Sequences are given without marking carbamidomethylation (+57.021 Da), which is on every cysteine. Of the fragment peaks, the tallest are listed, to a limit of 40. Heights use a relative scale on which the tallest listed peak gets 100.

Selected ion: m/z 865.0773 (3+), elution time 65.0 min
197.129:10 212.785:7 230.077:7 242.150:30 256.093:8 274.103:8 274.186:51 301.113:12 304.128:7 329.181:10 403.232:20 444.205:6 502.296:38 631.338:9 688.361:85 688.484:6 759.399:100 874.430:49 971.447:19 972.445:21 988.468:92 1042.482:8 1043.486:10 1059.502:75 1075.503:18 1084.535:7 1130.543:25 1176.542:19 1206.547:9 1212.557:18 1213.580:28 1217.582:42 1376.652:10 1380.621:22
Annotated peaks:
m/z 230.077: internal ND
m/z 242.150: b3
m/z 256.093: internal ASD-H2O
m/z 274.103: internal ASD
m/z 274.186: y2
m/z 301.113: internal AND
m/z 329.181: b4
m/z 403.232: y3
m/z 444.205: b5
m/z 502.296: y4
m/z 631.338: y5
m/z 688.361: y6
m/z 759.399: y7
m/z 874.430: y8
m/z 971.447: b10
m/z 972.445: b10 isotope
m/z 988.468: y9
m/z 1042.482: y10-NH3
m/z 1043.486: y10-NH3 isotope
m/z 1059.502: y10
m/z 1075.503: y20^2
m/z 1084.535: b11
m/z 1130.543: y11
m/z 1176.542: y22^2
m/z 1213.580: b12
m/z 1217.582: y12
m/z 1376.652: b13
m/z 1380.621: y13
Possible identities:
  GLASDGGEQRLEYSAANDAGEVEVR - almost certain, 99%
Chemical formula: C106H169N33O43 | Precursor mass error: +1.9 ppm | Cleavages seen: 17 of 24 | Observed mass: 2592.210 Da | Residues the ladder does not order: G1-A3, G6-R10, V24-R25

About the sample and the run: The sample originates from Microbacterium sp. Recorded for this sample: strain: Viu2A. The proteins had been digested by trypsin. Spectra from Q Exactive HF.